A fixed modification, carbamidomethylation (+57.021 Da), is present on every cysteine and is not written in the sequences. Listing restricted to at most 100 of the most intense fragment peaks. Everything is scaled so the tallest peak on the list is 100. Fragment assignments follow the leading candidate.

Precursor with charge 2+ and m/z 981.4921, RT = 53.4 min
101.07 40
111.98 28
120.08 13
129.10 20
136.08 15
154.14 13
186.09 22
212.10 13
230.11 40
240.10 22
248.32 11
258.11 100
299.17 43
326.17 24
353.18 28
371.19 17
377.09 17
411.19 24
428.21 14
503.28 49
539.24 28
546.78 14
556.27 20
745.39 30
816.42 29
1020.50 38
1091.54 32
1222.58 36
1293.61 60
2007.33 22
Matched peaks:
a1+	101.07
imm. F	120.08
y1-H2O+	129.10
int GQ	186.09
a2+	230.11
b2-H2O+	240.10
b2+	258.11
int IGQ	299.17
b3-H2O+	353.18
b3+	371.19
b4-NH3+	411.19
b4+	428.21
y5+	503.28
b5-NH3+	539.24
b5+	556.27
y7+	745.39
y8+	816.42
y10+	1020.50
y11+	1091.54
y12+	1222.58
y13+	1293.61
ID: QEIGQIAMAGFANQGGLEK (very strong)
Mods: none
Theoretical neutral mass: 1960.9677 Da
Explained intensity: 82%
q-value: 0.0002
Protein: Flagellar hook protein FlgE (flgE, S5ZSP0)
Neutral mass: 1960.970 Da
Stretches of unproven order: Q1-E2, G10-F11, N13-Q14, G15-K19

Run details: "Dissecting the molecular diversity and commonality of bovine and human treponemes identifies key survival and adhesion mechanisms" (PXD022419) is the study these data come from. Experimental condition: organism: Treponema pedis; material: cell pellet. Digestion: trypsin. Acquired on Q Exactive.